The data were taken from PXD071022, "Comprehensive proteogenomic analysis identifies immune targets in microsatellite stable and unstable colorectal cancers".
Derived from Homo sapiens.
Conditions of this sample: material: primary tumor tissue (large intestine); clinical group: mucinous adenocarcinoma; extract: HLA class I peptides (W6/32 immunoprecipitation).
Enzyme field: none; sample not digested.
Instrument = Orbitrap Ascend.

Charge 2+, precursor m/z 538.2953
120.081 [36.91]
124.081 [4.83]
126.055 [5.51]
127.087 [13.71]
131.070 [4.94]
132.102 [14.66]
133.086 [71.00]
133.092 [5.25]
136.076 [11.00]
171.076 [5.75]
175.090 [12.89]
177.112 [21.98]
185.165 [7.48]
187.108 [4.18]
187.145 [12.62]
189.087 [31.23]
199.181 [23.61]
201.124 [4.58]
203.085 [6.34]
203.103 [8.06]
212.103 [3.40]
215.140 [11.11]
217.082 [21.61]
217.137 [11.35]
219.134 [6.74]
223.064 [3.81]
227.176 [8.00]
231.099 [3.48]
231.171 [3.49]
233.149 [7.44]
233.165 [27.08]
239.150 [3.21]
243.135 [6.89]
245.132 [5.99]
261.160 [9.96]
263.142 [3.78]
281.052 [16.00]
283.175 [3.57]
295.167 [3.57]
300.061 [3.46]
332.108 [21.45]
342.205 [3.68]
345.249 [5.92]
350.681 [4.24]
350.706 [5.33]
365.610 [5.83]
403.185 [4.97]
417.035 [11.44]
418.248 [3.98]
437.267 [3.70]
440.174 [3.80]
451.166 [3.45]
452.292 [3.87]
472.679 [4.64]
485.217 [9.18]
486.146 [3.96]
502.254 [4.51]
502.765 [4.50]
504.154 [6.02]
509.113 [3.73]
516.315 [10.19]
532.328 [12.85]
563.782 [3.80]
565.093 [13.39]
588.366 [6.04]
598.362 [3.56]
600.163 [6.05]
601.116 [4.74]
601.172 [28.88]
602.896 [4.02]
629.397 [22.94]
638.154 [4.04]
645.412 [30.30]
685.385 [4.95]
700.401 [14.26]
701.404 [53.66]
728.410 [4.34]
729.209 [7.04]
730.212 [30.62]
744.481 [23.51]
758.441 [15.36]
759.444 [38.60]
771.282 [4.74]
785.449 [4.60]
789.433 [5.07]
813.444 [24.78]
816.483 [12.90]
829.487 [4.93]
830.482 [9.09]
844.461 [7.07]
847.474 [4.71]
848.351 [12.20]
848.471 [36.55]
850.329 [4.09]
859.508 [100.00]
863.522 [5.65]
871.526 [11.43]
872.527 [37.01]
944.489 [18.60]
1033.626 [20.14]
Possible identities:
1. SEDVIRLMI (near certain, 99%)
Chemical formula: C46H82N12O15S
Precursor mass error: +1.6 ppm
Species: Homo sapiens
Order not shown by the fragments: S1-E2
Interpreted peaks:
  132.102 y_1
  189.087 a_2
  217.082 b_2
  245.132 y_2-H2O
  263.142 y_2
  332.108 b_3
  350.681 b_6 2+
  532.328 y_4
  645.412 y_5
  744.481 y_6
  785.449 a_7
  813.444 b_7
  859.508 y_7
  944.489 b_8